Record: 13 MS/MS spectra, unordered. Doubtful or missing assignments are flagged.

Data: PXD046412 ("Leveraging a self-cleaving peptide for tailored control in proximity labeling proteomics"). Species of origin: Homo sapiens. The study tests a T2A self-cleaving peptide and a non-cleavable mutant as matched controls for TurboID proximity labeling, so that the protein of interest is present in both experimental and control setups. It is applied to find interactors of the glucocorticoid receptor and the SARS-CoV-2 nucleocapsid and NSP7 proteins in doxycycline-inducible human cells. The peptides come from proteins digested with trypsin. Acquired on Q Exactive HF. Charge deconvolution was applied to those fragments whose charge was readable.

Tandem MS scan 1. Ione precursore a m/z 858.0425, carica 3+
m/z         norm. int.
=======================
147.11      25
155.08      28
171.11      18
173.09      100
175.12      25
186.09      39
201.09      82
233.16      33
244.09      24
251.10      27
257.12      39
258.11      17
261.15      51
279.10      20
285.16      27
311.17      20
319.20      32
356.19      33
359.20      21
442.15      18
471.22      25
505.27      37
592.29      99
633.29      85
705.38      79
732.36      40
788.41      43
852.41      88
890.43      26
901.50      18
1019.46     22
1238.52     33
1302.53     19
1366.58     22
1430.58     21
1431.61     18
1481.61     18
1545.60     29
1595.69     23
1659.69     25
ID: AEGSDVANAVLDGADC[+119.0041]IM[+15.9949]LSGETAK
Confidence: 0.40
Runners-up: none of these, probability 0.60
Measured neutral mass: 2571.106 Da
Fragment assignments: 147.11 = y_1+; 171.11 = internal-VA; 173.09 = a_2+; 186.09 = internal-AN; 201.09 = b_2+; 244.09 = internal-DGA; 257.12 = internal-ANA; 258.11 = b_3+; 285.16 = internal-VAN; 319.20 = y_3+; 356.19 = internal-VANA; 442.15 = b_5-H2O+; 505.27 = y_5+; 592.29 = y_6+; 705.38 = y_7+; 788.41 = y_8-CH4SO+; 852.41 = y_8+; 901.50 = y_9-CH4SO+; 1302.53 = y_11+; 1430.58 = y_13+; 1545.60 = y_14+

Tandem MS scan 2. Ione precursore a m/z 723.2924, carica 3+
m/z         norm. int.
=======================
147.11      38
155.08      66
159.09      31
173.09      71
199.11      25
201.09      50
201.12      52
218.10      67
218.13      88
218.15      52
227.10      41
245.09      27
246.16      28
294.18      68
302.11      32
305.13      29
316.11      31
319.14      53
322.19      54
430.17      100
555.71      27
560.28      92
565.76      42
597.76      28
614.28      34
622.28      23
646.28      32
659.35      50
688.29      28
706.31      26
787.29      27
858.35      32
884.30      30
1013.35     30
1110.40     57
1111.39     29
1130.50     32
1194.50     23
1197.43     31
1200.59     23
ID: AEDIENDALSPEEQEEC[+119.0041]K
Confidence: 0.35
Runners-up: none of these, probability 0.65
Measured neutral mass: 2166.855 Da
Fragment assignments: 147.11 = y_1+; 173.09 = a_2+; 201.09 = b_2+; 316.11 = b_3+; 555.71 = y_8++; 858.35 = b_8+; 1013.35 = y_7+; 1110.40 = y_8+; 1197.43 = y_9+

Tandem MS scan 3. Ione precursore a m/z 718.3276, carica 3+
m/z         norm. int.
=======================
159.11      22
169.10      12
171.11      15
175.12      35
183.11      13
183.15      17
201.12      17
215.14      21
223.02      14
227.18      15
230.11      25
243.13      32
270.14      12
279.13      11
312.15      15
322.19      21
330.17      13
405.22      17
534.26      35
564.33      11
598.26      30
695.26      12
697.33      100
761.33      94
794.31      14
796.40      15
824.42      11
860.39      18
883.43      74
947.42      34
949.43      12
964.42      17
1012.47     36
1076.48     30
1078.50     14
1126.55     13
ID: GSC[+119.0041]VTQVGLLESVYEM[+15.9949]FR
Confidence: 0.80
Runners-up: none of these, probability 0.20
Measured neutral mass: 2151.961 Da
Fragment assignments: 175.12 = y_1+; 312.15 = internal-LES-H2O; 322.19 = y_2+; 330.17 = internal-LES; 405.22 = y_3-CH4SO+; 534.26 = y_4-CH4SO+; 598.26 = y_4+; 695.26 = b_6+; 697.33 = y_5-CH4SO+; 761.33 = y_5+; 794.31 = b_7+; 796.40 = y_6-CH4SO+; 860.39 = y_6+; 883.43 = y_7-CH4SO+; 947.42 = y_7+; 964.42 = b_9+; 1012.47 = y_8-CH4SO+; 1076.48 = y_8+

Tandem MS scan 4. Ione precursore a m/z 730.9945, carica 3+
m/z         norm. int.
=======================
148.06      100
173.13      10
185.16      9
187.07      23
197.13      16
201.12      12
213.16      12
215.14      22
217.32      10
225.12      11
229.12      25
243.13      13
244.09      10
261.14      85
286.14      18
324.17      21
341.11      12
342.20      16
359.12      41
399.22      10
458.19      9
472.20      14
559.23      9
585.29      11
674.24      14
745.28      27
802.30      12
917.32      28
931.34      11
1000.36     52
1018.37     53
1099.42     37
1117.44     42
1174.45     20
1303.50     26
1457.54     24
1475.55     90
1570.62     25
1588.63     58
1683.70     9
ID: none found
Measured neutral mass: 2189.962 Da

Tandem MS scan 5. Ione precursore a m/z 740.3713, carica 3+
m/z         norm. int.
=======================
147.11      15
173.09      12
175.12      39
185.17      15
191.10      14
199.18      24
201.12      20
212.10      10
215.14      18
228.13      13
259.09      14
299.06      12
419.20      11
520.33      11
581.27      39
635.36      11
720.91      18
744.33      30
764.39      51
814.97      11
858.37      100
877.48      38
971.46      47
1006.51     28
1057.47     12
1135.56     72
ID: IVVHADELEELINYYQDR
Confidence: 0.99
Runners-up: -
Elemental formula: C99H151N25O33
Calculated monoisotopic mass: 2218.0906 Da
Bond coverage: 10 of 17
From protein: Clathrin heavy chain 1 (CLTC, Q00610)
Protein's organism: Homo sapiens
Measured neutral mass: 2218.092 Da
Fragment assignments: 175.12 = y_1+; 185.17 = a_2+; 228.13 = internal-IN; 259.09 = internal-EE; 520.33 = b_5+; 581.27 = y_4+; 744.33 = y_5+; 764.39 = b_7+; 858.37 = y_6+; 877.48 = b_8+; 971.46 = y_7+; 1006.51 = b_9+; 1135.56 = b_10+

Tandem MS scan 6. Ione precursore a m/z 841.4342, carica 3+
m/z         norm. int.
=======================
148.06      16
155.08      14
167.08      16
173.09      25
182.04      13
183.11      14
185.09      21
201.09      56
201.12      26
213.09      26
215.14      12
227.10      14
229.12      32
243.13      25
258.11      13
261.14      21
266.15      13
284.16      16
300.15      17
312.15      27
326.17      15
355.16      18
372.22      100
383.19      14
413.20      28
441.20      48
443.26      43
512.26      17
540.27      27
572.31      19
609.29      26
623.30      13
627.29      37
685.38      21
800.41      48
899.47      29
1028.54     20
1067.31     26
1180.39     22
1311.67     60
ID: AEVTAPDVEVSLPSVEVDVE[+14.0157]APGAK
Confidence: 0.15
Runners-up: AEVTAPDVEVSLPSVEVD[+14.0157]VEAPGAK, probability 0.15; none of these, probability 0.70
The fragments leave the site open.
Measured neutral mass: 2521.281 Da
Fragment assignments for the leading candidate: 155.08 = internal-PG; 167.08 = internal-PS-H2O; 173.09 = a_2+; 185.09 = internal-PS; 201.09 = b_2+; 201.12 = y_2-NH3+; 213.09 = internal-PD; 215.14 = internal-VE[+14.0157]-CO; 229.12 = internal-EV; 243.13 = internal-VE[+14.0157]; 266.15 = internal-PSV-H2O; 284.16 = internal-PSV; 300.15 = b_3+; 312.15 = internal-PDV; 372.22 = y_4+; 383.19 = b_4-H2O+; 413.20 = internal-PSVE; 441.20 = internal-PDVE; 443.26 = y_5+; 540.27 = internal-PDVEV; 627.29 = internal-PDVEVS; 685.38 = y_7+; 800.41 = y_8+; 899.47 = y_9+; 1311.67 = y_13+

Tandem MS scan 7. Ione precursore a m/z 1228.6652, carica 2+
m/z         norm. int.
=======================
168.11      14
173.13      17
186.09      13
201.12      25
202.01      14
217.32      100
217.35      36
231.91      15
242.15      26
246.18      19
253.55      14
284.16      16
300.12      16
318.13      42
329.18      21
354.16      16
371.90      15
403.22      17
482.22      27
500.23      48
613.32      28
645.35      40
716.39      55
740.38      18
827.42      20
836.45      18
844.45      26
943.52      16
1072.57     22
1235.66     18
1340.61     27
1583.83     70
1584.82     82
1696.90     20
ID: TTDLSIQLPSVDLEVQAGQVDVK isolated at M+1
Confidence: 0.90
Runners-up: -
Elemental formula: C106H179N27O39
Calculated monoisotopic mass: 2454.2853 Da
Bond coverage: 9 of 22
From protein: Protein AHNAK2 (AHNAK2, Q8IVF2)
Protein's organism: Homo sapiens
Measured neutral mass: 2455.316 Da (M+1 peak)
Fragment assignments: 173.13 = internal-LS-CO; 186.09 = internal-GQ; 201.12 = internal-LS; 242.15 = internal-IQ; 246.18 = y_2+; 284.16 = internal-PSV; 300.12 = b_3-H2O+; 318.13 = b_3+; 329.18 = internal-SIQ; 500.23 = b_5-H2O+; 613.32 = b_6-H2O+; 645.35 = y_6+; 716.39 = y_7+; 827.42 = y_8-NH3+; 844.45 = y_8+; 943.52 = y_9+; 1072.57 = y_10+; 1583.83 = y_15+; 1696.90 = y_16+

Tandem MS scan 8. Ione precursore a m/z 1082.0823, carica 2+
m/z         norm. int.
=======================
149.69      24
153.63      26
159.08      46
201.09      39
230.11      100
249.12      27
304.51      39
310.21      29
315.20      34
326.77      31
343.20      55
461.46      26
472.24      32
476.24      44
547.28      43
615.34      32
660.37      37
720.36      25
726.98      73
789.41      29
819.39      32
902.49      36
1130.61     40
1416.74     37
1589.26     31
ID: unassigned
Measured neutral mass: 2162.150 Da

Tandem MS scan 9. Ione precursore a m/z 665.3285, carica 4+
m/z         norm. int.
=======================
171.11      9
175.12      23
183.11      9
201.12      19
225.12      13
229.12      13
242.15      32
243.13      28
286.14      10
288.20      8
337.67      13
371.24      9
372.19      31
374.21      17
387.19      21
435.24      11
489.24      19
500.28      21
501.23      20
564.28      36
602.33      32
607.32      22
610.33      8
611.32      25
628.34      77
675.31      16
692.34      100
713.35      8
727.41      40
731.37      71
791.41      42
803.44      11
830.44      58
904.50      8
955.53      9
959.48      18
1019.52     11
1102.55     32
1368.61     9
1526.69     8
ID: LQVEHPVTEC[+119.0041]ITGLDLVQEM[+15.9949]IR
Confidence: 0.80
Runners-up: none of these, probability 0.20
Measured neutral mass: 2657.285 Da
Fragment assignments: 175.12 = y_1+; 225.12 = b_2-NH3+; 242.15 = b_2+; 286.14 = internal-GLD; 288.20 = y_2+; 337.67 = y_5-H2O++; 371.24 = y_3-CH4SO+; 387.19 = internal-TGLD; 435.24 = y_3+; 500.28 = y_4-CH4SO+; 564.28 = y_4+; 607.32 = b_5+; 628.34 = y_5-CH4SO+; 675.31 = y_5-NH3+; 692.34 = y_5+; 727.41 = y_6-CH4SO+; 791.41 = y_6+; 803.44 = b_7+; 904.50 = b_8+; 1019.52 = y_8+; 1526.69 = b_13+

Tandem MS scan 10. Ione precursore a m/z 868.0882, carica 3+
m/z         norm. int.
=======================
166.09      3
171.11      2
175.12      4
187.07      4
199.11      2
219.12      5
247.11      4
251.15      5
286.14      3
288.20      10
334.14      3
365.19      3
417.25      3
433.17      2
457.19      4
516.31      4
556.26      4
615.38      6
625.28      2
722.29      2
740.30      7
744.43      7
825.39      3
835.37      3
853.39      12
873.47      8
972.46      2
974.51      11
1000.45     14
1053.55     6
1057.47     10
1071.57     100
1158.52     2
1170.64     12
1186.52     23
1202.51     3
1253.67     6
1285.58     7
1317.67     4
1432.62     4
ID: DERVITEEMN[+0.9840]GKEISPGSGPGEIR isolated at M+1
Confidence: 0.60
Runners-up: none of these, probability 0.40
Measured neutral mass: 2601.243 Da (M+1 peak)
Fragment assignments: 175.12 = y_1+; 288.20 = y_2+; 417.25 = y_3+; 825.39 = b_7-H2O+; 972.46 = b_8+

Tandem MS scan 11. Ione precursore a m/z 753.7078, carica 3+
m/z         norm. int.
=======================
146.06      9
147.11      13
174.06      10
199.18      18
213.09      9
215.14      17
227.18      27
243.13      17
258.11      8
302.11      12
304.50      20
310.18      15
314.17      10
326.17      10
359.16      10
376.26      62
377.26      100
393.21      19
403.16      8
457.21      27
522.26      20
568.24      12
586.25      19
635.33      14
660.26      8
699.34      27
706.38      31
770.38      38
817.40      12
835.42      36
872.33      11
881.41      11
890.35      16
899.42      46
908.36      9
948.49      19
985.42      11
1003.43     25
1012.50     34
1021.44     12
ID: EW[+3.9949]TEQETLLLLEALEM[+15.9949]YK
Confidence: 0.85
Runners-up: none of these, probability 0.15
Elemental formula: C101H159N21O35S
Calculated monoisotopic mass: 2258.1028 Da
Bond coverage: 10 of 17
Measured neutral mass: 2258.102 Da
Fragment assignments: 147.11 = y_1+; 199.18 = internal-LL-CO; 215.14 = internal-TL; 227.18 = internal-LL; 243.13 = internal-LE; 258.11 = internal-EQ; 302.11 = b_2-H2O+; 310.18 = y_2+; 314.17 = internal-LEA; 359.16 = internal-TEQ; 393.21 = y_3-CH4SO+; 403.16 = b_3-H2O+; 457.21 = y_3+; 522.26 = y_4-CH4SO+; 568.24 = y_4-H2O+; 586.25 = y_4+; 660.26 = b_5-H2O+; 699.34 = y_5+; 706.38 = y_6-CH4SO+; 770.38 = y_6+; 835.42 = y_7-CH4SO+; 881.41 = y_7-H2O+; 890.35 = b_7-H2O+; 899.42 = y_7+; 908.36 = b_7+; 1003.43 = b_8-H2O+; 1012.50 = y_8+; 1021.44 = b_8+

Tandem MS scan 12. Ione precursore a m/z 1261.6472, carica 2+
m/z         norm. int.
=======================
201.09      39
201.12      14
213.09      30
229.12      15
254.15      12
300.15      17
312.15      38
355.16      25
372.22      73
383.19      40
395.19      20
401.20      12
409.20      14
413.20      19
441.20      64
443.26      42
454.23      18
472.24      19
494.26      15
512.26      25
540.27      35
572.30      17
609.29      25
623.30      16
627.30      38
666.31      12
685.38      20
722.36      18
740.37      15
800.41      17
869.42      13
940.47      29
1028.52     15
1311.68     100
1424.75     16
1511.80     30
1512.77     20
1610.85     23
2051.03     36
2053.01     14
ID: AEVTAPDVEVSLPSVEVDVE[+14.0157]APGAK
Confidence: 0.35
Runners-up: AEVTAPDVEVSLPSVEVD[+14.0157]VEAPGAK, probability 0.30; none of these, probability 0.35
The fragments leave the site open.
Measured neutral mass: 2521.280 Da
Fragment assignments for the leading candidate: 201.09 = b_2+; 201.12 = y_2-NH3+; 213.09 = internal-PD; 229.12 = internal-EV; 300.15 = b_3+; 312.15 = internal-PDV; 372.22 = y_4+; 383.19 = b_4-H2O+; 401.20 = b_4+; 413.20 = internal-PSVE; 441.20 = internal-PDVE; 443.26 = y_5+; 454.23 = b_5-H2O+; 472.24 = b_5+; 540.27 = internal-PDVEV; 627.30 = internal-PDVEVS; 666.31 = b_7-H2O+; 685.38 = y_7+; 800.41 = y_8+; 1028.52 = y_10+; 1311.68 = y_13+; 1424.75 = y_14+; 1511.80 = y_15+; 1610.85 = y_16+; 2051.03 = y_20+

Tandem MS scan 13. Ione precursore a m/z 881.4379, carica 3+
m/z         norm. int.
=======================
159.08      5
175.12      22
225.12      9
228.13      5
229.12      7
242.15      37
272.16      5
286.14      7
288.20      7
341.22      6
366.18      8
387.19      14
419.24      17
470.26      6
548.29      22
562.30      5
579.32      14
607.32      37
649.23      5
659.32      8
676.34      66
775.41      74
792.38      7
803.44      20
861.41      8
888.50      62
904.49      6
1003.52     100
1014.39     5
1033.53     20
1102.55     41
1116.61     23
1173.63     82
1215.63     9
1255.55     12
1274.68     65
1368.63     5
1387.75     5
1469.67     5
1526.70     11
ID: LQVEHPVTEC[+119.0041]ITGLDLVQEMIR
Confidence: 0.90
Runners-up: -
Elemental formula: C112H188N30O37S3
Calculated monoisotopic mass: 2641.2914 Da
Bond coverage: 19 of 21
From protein: Propionyl-CoA carboxylase alpha chain, mitochondrial (PCCA, P05165)
Protein's organism: Homo sapiens
Measured neutral mass: 2641.292 Da
Fragment assignments: 159.08 = internal-TG; 175.12 = y_1+; 225.12 = b_2-NH3+; 228.13 = internal-QV; 229.12 = internal-VE; 242.15 = b_2+; 272.16 = internal-ITG; 286.14 = internal-GLD; 288.20 = y_2+; 341.22 = b_3+; 366.18 = internal-VEH; 387.19 = internal-TGLD; 419.24 = y_3+; 470.26 = b_4+; 548.29 = y_4+; 579.32 = a_5+; 607.32 = b_5+; 649.23 = internal-PVTEC[+119.0041]; 659.32 = y_5-NH3+; 676.34 = y_5+; 775.41 = y_6+; 803.44 = b_7+; 888.50 = y_7+; 904.49 = b_8+; 1003.52 = y_8+; 1033.53 = b_9+; 1116.61 = y_9+; 1173.63 = y_10+; 1255.55 = b_10+; 1274.68 = y_11+; 1368.63 = b_11+; 1469.67 = b_12+; 1526.70 = b_13+